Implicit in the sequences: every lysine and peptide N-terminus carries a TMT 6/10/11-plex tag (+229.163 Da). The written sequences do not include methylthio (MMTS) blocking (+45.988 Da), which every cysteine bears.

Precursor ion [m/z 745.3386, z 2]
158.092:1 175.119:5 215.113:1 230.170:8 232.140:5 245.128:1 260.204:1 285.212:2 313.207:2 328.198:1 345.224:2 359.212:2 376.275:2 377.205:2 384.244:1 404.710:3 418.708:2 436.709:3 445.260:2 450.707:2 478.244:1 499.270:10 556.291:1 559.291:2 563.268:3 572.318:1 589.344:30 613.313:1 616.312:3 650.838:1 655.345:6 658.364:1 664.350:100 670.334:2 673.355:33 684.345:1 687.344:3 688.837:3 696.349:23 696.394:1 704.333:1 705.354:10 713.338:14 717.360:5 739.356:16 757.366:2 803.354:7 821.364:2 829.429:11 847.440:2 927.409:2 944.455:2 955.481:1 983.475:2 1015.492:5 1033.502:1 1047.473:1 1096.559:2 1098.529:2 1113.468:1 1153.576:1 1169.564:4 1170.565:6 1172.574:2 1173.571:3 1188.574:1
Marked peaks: 175.119 = y1 +R | 232.140 = y2 +G | 345.224 = y3 +L | 589.344 = y5 +PF | 927.409 = y9 | 1113.468 = y11 +AD | 377.205 = b1 +M(+15.99) | 563.268 = b3 +AD | 158.092 = y1-NH3 | 215.113 = y2-NH3 | 328.198 = y3-NH3 | 572.318 = y5-NH3 | 658.364 = y6-H3PO4 | 829.429 = y9-H3PO4 | 944.455 = y10-H3PO4 | 1015.492 = y11-H3PO4 | 384.244 = b2-CH4SO | 499.270 = b3-CH4SO | 556.291 = b4-CH4SO | 613.313 = b5-CH4SO | 670.334 = b6-CH4SO | 803.354 = b7-H3PO4 | 1047.473 = b9-H3PO4 | 696.349 = parent-H3PO4++ | 713.338 = parent-CH4SO++ | 230.170 = intact tag
Suggested sequence: M(+15.99)ADGGGS(+79.97)PFLGR 99%
PTMs: oxidation on M1 and phosphorylation on S7; Intensity explained: 37%; Cleavages seen: 6 of 11; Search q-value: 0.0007; Protein match: Vinexin (Sorbs3, Q9R1Z8); Location: 406-417; Species: Mus musculus

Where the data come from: The analysed material came from Mus musculus. The enzyme used for digestion was trypsin. Acquisition instrument: Orbitrap Fusion Lumos.